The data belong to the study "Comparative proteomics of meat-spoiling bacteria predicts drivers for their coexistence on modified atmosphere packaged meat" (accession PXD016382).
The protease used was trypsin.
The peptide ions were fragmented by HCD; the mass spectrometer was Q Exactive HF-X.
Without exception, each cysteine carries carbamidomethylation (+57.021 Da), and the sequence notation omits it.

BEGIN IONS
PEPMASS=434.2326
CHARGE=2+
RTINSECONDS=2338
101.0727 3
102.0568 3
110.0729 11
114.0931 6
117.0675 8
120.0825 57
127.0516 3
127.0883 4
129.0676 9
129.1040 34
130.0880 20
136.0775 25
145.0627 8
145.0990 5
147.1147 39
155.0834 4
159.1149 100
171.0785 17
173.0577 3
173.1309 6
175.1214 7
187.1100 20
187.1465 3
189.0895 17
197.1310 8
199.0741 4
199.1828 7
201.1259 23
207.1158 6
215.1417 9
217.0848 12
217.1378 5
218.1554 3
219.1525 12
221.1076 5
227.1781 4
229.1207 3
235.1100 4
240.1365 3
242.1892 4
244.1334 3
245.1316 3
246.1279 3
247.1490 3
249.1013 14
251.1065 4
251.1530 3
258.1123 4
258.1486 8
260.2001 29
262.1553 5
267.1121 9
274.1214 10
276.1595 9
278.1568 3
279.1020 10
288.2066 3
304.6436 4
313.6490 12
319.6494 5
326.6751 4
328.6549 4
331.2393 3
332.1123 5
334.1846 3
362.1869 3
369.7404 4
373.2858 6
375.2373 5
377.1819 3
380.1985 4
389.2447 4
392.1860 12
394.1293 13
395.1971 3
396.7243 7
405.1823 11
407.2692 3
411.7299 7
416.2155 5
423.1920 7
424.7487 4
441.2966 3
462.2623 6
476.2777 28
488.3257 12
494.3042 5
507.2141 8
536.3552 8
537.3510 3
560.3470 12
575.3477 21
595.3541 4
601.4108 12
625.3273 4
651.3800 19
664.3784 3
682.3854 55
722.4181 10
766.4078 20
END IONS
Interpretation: TDDYLIK, high, 99%
Mods: none
Molecular formula: C39H62N8O14
Precursor mass error: +13.9 ppm
Source protein: Cell division protein DivIB (divIB, A0AAW8R8M2)
Protein's organism: Carnobacterium divergens
Neutral mass: 866.451 Da
Order taken from the database: none
Peak labels:
  147.1147 y1+
  129.1040 y1-H2O+
  260.2001 y2+
  136.0775 immonium Y
  130.0880 y1-NH3+
  766.4078 y6+
  651.3800 y5+
  189.0895 a2+
  217.0848 b2+
  536.3552 y4+
  373.2858 y3+
  332.1123 b3+
  242.1892 y2-H2O+
  199.0741 b2-H2O+